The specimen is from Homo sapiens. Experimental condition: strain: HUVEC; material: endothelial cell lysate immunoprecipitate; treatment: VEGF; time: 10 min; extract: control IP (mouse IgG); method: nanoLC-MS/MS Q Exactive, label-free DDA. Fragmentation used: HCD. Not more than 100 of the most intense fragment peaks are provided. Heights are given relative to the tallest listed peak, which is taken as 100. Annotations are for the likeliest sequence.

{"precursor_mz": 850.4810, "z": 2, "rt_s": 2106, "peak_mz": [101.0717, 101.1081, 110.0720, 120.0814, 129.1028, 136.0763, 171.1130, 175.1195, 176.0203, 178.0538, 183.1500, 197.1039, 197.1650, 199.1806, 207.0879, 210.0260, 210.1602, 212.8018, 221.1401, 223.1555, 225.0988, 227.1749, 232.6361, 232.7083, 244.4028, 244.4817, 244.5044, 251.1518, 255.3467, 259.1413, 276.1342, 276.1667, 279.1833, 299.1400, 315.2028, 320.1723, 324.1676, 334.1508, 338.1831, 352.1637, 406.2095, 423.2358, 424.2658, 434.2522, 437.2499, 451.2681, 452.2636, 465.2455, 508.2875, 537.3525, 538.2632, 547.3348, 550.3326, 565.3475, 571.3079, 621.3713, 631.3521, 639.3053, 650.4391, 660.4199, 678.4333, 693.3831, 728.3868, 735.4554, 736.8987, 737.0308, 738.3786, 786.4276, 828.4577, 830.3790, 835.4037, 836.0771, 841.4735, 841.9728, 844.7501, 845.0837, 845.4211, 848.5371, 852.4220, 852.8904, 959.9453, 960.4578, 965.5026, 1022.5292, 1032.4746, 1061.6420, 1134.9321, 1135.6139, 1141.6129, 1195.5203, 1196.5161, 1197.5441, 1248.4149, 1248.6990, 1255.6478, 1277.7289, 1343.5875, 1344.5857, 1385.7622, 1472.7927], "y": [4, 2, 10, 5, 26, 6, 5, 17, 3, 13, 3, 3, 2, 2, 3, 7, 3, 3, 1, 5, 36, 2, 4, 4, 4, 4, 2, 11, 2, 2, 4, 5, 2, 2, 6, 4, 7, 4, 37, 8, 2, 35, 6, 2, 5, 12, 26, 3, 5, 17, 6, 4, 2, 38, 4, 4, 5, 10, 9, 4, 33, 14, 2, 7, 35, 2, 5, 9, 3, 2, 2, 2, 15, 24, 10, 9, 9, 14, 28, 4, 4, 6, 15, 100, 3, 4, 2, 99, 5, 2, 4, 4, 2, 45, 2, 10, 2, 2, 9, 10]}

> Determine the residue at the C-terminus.
R, arginine.

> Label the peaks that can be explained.
175.12 = y1 | 276.17 = y2 | 423.24 = y3 | 538.26 = y4 | 639.31 = y5 | 738.38 = y6 | 852.42 = y7 | 965.50 = y8 | 1022.53 = y9 | 1135.61 = y10 | 1248.70 = y11 | 1385.76 = y12 | 693.38 = y12²⁺ | 1472.79 = y13 | 736.90 = y13²⁺ | 786.43 = y14²⁺ | 315.20 = b3 | 452.26 = b4 | 565.35 = b5 | 678.43 = b6 | 735.46 = b7 | 848.54 = b8 | 1061.64 = b10 | 1277.73 = b12 | 259.14 = y2-NH3 | 406.21 = y3-NH3 | 835.40 = y7-NH3 | 728.39 = y13-NH3²⁺ | 210.16 = b2-H2O | 434.25 = b4-H2O | 547.33 = b5-H2O | 660.42 = b6-H2O | 101.11 = a1 | 424.27 = a4 | 537.35 = a5 | 650.44 = a6 | 841.47 = p-H2O²⁺ | 841.97 = p-NH3²⁺ | 171.11 = int(LG) | 197.10 = int(SH-CO) | 199.18 = int(LL-CO) | 207.09 = int(SH-H2O) | 223.16 = int(HL-CO) | 225.10 = int(SH) | 227.17 = int(LL) | 251.15 = int(HL) | 320.17 = int(SHL-H2O) | 324.17 = int(VSH) | 338.18 = int(SHL) | 437.25 = int(VSHL) | 451.27 = int(SHLL) | 110.07 = immonium H | 120.08 = immonium F

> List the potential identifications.
KVSHLLGINVTDFTR (99%)

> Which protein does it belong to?
Myosin-9 (MYH9, P35579), residues 373 to 387.

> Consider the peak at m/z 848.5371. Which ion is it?
The annotation at m/z 848.5371 is b8, which stands for the first 8 residues (KVSHLLGI), charge 1+.

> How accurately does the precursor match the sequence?
Theory gives m/z 850.4781; the error is then +3.4 ppm.

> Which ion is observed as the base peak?
m/z 1022.5292, ion y9, the last 9 residues (GINVTDFTR), charge 1+.